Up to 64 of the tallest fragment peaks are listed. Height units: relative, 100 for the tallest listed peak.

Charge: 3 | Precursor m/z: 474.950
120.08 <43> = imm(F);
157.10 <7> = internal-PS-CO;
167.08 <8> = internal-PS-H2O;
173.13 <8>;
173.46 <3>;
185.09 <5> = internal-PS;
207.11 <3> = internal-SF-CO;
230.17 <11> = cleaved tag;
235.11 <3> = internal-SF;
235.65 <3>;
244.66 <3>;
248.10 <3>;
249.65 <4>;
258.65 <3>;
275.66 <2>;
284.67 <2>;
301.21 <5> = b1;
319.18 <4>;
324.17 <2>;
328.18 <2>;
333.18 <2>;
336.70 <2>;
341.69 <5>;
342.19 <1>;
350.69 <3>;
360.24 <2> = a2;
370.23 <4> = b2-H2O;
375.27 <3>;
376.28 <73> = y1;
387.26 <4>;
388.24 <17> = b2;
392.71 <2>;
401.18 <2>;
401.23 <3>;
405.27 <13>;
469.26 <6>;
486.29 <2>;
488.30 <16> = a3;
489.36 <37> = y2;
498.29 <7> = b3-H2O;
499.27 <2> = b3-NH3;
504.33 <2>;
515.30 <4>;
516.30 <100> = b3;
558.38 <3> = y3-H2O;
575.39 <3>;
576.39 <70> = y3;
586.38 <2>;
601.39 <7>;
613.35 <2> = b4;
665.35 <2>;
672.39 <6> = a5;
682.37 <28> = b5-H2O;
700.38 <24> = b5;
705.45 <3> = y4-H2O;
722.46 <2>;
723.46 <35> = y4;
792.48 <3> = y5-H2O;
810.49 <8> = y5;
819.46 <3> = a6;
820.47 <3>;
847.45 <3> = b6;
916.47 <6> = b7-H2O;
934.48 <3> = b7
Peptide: (+229.16)-ASQPSFSIK(+229.16) (confidence 99%)
Formula: C59[13C]8H109N13[15N]2O18; Backbone bonds with an ion: 8 of 8; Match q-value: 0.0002; Residues whose order the peaks leave open: none

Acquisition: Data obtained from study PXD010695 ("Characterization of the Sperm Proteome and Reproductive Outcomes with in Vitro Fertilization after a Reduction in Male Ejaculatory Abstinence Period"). Source organism: Homo sapiens. Sample conditions: material: sperm from semen; clinical group: normal. The proteins had been digested by trypsin. The instrument was Orbitrap Fusion, and the fragmentation method was HCD.